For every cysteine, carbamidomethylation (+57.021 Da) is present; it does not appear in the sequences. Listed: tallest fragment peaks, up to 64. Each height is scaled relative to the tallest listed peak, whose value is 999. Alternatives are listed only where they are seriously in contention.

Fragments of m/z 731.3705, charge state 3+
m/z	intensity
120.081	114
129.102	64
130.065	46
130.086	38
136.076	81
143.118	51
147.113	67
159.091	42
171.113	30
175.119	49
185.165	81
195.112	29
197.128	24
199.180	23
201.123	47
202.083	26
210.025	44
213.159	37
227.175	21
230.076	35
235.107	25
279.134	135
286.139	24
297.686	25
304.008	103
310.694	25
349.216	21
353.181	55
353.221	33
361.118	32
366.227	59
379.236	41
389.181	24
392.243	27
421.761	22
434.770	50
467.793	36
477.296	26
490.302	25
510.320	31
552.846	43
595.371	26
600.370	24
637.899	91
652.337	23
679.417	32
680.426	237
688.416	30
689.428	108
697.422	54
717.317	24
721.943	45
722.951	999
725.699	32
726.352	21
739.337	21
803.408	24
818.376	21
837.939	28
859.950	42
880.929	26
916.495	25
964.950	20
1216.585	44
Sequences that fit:
- NDMLLNINVESLTPPVASVK with a calcium ion in place of two protons (+37.947 Da) (unlocalised) - about even
Neutral mass: 2191.090 Da
Fragment matches:
129.102 y1-H2O
130.086 y1-NH3
147.113 y1
202.083 a2
230.076 b2
349.216 y7 2+
361.118 b3
600.370 y6
679.417 y7-H2O
697.422 y7
725.699 parent-NH3 3+
803.408 y15 2+
859.950 y16 2+
916.495 y17 2+

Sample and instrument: Material from Homo sapiens was analysed. The sample: material: oocyte (single cell); time: metaphase II; treatment: in vivo maturation. Cleaved with trypsin. Fragment spectra were generated by HCD and measured on Q Exactive HF.